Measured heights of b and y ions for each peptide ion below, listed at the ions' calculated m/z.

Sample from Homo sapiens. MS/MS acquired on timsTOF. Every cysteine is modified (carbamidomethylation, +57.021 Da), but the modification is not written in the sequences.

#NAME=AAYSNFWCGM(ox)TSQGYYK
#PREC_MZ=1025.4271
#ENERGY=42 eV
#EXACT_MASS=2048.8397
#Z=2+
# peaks
306.14, 51 b(3)
310.18, 94 y(2)
473.24, 50 y(3)
530.26, 50 y(4)
654.29, 26 b(6)
745.35, 100 y(6)
840.37, 30 b(7)
1050.46, 36 y(9)

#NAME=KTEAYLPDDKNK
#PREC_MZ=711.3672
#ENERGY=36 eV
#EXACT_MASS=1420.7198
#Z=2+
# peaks
261.16, 85 y(2)
389.25, 63 y(3)
430.23, 33 b(4)
504.28, 80 y(4)
619.30, 49 y(5)
706.38, 58 b(6)
716.36, 100 y(6)
829.44, 87 y(7)
918.46, 64 b(8)
992.50, 40 y(8)
1033.48, 52 b(9)
1063.54, 25 y(9)
1161.58, 35 b(10)
1192.58, 63 y(10)
1275.62, 34 b(11)
1293.63, 36 y(11)

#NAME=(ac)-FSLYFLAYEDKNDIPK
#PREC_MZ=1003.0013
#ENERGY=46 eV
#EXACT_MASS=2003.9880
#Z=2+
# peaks
244.17, 100 y(2)
277.12, 69 b(2)
390.20, 47 b(3)
553.27, 30 b(4)
700.33, 76 b(5)
714.41, 60 y(6)
813.42, 24 b(6)
829.44, 48 y(7)
884.46, 79 b(7)
958.48, 24 y(8)
1121.55, 55 y(9)
1192.58, 52 y(10)
1305.67, 29 y(11)
1452.74, 17 y(12)
1615.80, 30 y(13)

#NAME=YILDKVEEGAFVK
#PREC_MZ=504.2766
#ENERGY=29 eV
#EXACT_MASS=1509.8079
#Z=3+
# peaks
246.18, 39 y(2)
393.25, 26 y(3)
464.29, 31 y(4)
503.78, 38 y(9)(2+)
505.27, 16 b(4)
521.31, 27 y(5)
561.30, 42 y(10)(2+)
617.84, 39 y(11)(2+)
650.35, 100 y(6)
674.38, 46 y(12)(2+)
779.39, 26 y(7)
861.47, 15 b(7)
878.46, 85 y(8)
1006.56, 40 y(9)
1121.58, 25 y(10)
1234.67, 22 y(11)

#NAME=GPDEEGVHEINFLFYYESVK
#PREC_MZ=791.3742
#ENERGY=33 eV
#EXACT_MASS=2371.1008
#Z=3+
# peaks
246.18, 34 y(2)
270.11, 97 b(3)
333.21, 59 y(3)
399.15, 36 b(4)
462.26, 25 y(4)
468.23, 33 y(7)(2+)
475.70, 66 b(9)(2+)
528.19, 29 b(5)
532.24, 66 b(10)(2+)
585.22, 27 b(6)
589.26, 48 b(11)(2+)
625.32, 44 y(5)
662.79, 46 b(12)(2+)
684.28, 27 b(7)
719.34, 76 b(13)(2+)
788.38, 63 y(6)
792.87, 72 b(14)(2+)
874.40, 40 b(15)(2+)
922.96, 67 y(15)(2+)
935.45, 100 y(7)
950.39, 61 b(9)
987.49, 80 y(16)(2+)
1020.45, 17 b(17)(2+)
1048.54, 38 y(8)
1052.01, 47 y(17)(2+)
1063.47, 92 b(10)
1109.52, 33 y(18)(2+)
1177.51, 20 b(11)
1195.60, 32 y(9)
1309.65, 18 y(10)
1324.58, 39 b(12)

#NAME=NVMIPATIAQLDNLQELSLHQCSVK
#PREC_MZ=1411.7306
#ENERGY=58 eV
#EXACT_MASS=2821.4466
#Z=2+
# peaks
345.16, 78 b(3)
458.24, 60 b(4)
621.30, 29 y(5)
727.38, 78 b(7)
758.36, 44 y(6)
840.46, 43 b(8)
958.48, 100 y(8)
1494.80, 53 b(14)

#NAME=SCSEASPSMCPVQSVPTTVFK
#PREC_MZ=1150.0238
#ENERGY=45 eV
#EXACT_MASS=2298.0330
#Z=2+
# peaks
464.14, 100 b(4)
622.21, 73 b(6)
692.40, 91 y(6)
806.30, 46 b(8)
878.50, 57 y(8)
1202.68, 50 y(11)
1362.71, 50 y(12)
1677.83, 37 y(15)

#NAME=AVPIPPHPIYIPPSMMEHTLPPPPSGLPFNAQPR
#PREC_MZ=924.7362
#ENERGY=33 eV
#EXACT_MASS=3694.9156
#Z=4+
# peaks
400.23, 14 y(3)
415.22, 100 y(7)(2+)
471.27, 20 y(4)
471.76, 33 y(8)(2+)
585.31, 21 y(5)
640.84, 17 y(12)(2+)
648.38, 33 b(12)(2+)
732.38, 48 y(6)
737.89, 40 y(14)(2+)
829.43, 82 y(7)
913.49, 33 y(17)(2+)
942.52, 48 y(8)
999.54, 18 y(9)
1111.58, 57 b(20)(2+)
1160.11, 48 b(21)(2+)
1183.62, 37 y(11)
1198.70, 15 b(11)
1349.20, 20 b(25)(2+)
1377.71, 24 b(26)(2+)
1377.73, 34 y(13)
1434.25, 54 b(27)(2+)

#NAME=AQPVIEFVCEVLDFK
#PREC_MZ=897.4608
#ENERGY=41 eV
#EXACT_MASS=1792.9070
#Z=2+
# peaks
294.18, 54 y(2)
509.31, 89 b(5)
522.29, 100 y(4)
621.36, 33 y(5)
638.35, 76 b(6)
785.42, 66 b(7)
910.43, 60 y(7)
1009.50, 32 y(8)
1156.57, 68 y(9)
1285.61, 43 y(10)
1398.70, 49 y(11)

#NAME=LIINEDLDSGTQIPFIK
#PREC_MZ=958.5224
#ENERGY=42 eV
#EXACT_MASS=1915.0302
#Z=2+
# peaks
227.18, 25 b(2)
340.26, 50 b(3)
407.27, 26 y(3)
454.30, 16 b(4)
504.32, 100 y(4)
583.34, 25 b(5)
617.40, 49 y(5)
698.37, 29 b(6)
745.46, 33 y(6)
811.46, 15 b(7)
846.51, 13 y(7)
903.53, 9 y(8)
926.48, 29 b(8)
990.56, 38 y(9)
1105.59, 32 y(10)
1218.67, 24 y(11)
1299.64, 19 b(12)
1333.70, 19 y(12)
1412.73, 19 b(13)
1462.74, 12 y(13)
1509.78, 17 b(14)
1576.79, 9 y(14)
1656.85, 20 b(15)
1689.87, 24 y(15)

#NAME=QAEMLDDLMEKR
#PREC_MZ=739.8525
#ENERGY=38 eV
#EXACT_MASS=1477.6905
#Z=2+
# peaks
200.10, 87 b(2)
303.21, 24 y(2)
329.15, 31 b(3)
432.26, 47 y(3)
460.19, 56 b(4)
563.30, 100 y(4)
676.38, 24 y(5)
791.41, 47 y(6)
803.32, 49 b(7)
906.43, 49 y(7)
1019.52, 50 y(8)
1150.56, 27 y(9)
1279.60, 20 y(10)
1350.64, 46 y(11)